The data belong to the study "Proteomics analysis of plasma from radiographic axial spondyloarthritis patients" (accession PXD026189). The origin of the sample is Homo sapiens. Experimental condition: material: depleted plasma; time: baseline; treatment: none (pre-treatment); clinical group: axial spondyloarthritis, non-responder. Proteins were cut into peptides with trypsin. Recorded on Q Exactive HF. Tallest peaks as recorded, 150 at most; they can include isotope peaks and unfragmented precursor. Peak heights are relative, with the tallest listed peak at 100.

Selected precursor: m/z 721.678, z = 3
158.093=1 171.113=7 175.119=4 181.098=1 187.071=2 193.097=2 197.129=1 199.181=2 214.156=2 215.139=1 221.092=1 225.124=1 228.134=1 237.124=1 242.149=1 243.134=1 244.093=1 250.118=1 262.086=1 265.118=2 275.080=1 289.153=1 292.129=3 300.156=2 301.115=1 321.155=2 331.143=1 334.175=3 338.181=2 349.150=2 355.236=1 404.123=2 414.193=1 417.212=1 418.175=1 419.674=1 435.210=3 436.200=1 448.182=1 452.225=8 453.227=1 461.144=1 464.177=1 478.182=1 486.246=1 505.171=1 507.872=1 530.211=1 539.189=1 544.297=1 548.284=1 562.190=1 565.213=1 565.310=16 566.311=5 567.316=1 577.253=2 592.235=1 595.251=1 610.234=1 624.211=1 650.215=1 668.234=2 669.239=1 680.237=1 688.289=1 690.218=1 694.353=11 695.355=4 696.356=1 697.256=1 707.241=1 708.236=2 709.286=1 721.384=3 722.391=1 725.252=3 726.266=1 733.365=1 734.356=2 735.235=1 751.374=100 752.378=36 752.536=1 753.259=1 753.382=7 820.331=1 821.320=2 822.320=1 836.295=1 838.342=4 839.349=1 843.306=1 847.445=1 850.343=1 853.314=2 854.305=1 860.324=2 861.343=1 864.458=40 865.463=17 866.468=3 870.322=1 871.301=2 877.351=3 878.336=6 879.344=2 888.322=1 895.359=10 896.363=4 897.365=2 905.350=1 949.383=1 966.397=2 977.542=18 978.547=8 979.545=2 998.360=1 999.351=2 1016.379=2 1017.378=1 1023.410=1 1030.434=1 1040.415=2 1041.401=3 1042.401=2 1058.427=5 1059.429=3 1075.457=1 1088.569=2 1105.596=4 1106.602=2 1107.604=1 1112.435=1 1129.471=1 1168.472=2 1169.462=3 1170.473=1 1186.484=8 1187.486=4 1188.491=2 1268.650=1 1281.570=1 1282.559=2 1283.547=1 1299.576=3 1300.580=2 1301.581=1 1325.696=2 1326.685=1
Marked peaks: 175.119 y1+, 338.181 y2+, 452.225 y3+, 565.310 y4+, 694.353 y5+, 751.374 y6+, 864.458 y7+, 977.542 y8+, 1105.596 y9+, 1325.696 y11+, 171.113 b2+, 334.175 b3+, 595.251 b5+, 838.342 b7+, 895.359 b8+, 1058.427 b9+, 1186.484 b10+, 1299.576 b11+, 158.093 y1-NH3+, 321.155 y2-NH3+, 548.284 y4-NH3+, 733.365 y6-H2O+, 1088.569 y9-NH3+, 544.297 y9-H2O++, 417.212 b4-H2O+, 820.331 b7-H2O+, 821.320 b7-NH3+, 877.351 b8-H2O+, 878.336 b8-NH3+, 1040.415 b9-H2O+, 1041.401 b9-NH3+, 1168.472 b10-H2O+, 1169.462 b10-NH3+, 1281.570 b11-H2O+, 1030.434 a9+, 187.071 int(EG), 193.097 int(GY-CO), 214.156 int(QL-CO), 215.139 int(EI-CO), 221.092 int(GY), 225.124 int(EI-H2O), 228.134 int(IN), 237.124 int(YT-CO), 242.149 int(QL), 243.134 int(EI), 244.093 int(NE), 262.086 int(TC(+57.02)), 265.118 int(YT), 275.080 int(C(+57.02)N), 292.129 int(YQ), 300.156 int(LGE), 301.115 int(NEG), 349.150 int(GYQ), 355.236 int(QLL), 404.123 int(C(+57.02)NE), 461.144 int(C(+57.02)NEG), 464.177 int(NEGY), 505.171 int(TC(+57.02)NE), 539.189 int(YTC(+57.02)N), 453.227 y3+ iso1, 566.311 y4+ iso1, 567.316 y4+ iso2, 695.355 y5+ iso1, 696.356 y5+ iso2, 752.378 y6+ iso1, 753.382 y6+ iso2, 822.320 b7-NH3+ iso1, 839.349 b7+ iso1, 865.463 y7+ iso1, 866.468 y7+ iso2, 879.344 b8-NH3+ iso1, 896.363 b8+ iso1, 897.365 b8+ iso2, 978.547 y8+ iso1, 979.545 y8+ iso2, 1042.401 b9-NH3+ iso1, 1059.429 b9+ iso1, 1106.602 y9+ iso1, 1107.604 y9+ iso2, 1170.473 b10-NH3+ iso1, 1187.486 b10+ iso1, 1188.491 b10+ iso2, 1300.580 b11+ iso1, 1301.581 b11+ iso2
Leading candidate: AVYTC(+57.02)NEGYQLLGEINYR (0.99)
Modifications: carbamidomethylation on C5
Theoretical neutral mass: 2162.0103 Da
Intensity explained: 86%
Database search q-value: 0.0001
From protein: Complement factor H (CFH, P08603)
Residues: 110-127
Residues whose order the peaks leave open: A1-V2, T4-C5, N6-E7